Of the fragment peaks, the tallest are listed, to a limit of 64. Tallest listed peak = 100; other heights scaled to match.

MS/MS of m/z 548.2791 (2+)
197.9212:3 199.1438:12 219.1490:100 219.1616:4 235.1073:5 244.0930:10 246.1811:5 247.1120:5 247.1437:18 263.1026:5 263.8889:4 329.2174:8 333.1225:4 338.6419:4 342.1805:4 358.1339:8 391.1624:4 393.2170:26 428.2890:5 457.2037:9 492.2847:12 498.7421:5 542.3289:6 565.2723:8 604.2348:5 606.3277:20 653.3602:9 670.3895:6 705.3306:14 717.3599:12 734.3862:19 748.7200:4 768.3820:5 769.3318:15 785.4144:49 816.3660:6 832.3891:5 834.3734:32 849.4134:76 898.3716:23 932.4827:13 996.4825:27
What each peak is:
246.1811,y2 +VK
393.2170,y3 +M(ox)
492.2847,y4 +V
606.3277,y5 +N
734.3862,y6 +Q
849.4134,y7 +D
996.4825,y8 +F
498.7421,y8 2+
247.1437,b2 +VF
329.2174,y3-CH4SO
428.2890,y4-CH4SO
542.3289,y5-CH4SO
670.3895,y6-CH4SO
717.3599,y6-NH3
785.4144,y7-CH4SO
832.3891,y7-NH3
932.4827,y8-CH4SO
219.1490,a2
235.1073,internal-FD-CO
244.0930,internal-DQ
247.1120,internal-VM(ox)
263.1026,internal-FD
358.1339,internal-DQN
391.1624,internal-FDQ
457.2037,internal-DQNV
Candidates: {"VFDQNVM(ox)VK": "99%"}
Error: +0.6 ppm; Protein match: Rubredoxin:oxygen oxidoreductase, putative (CT2285, Q8KA83); Species: Chlorobaculum tepidum; Neutral mass: 1094.544 Da

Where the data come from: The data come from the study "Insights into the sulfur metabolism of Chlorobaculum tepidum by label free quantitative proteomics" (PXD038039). Taxonomy: Chlorobaculum tepidum TLS. Recorded for this sample: material: whole cell lysate; time: 20 hours post incubation. Digest: trypsin. The experiment used HCD for fragmentation.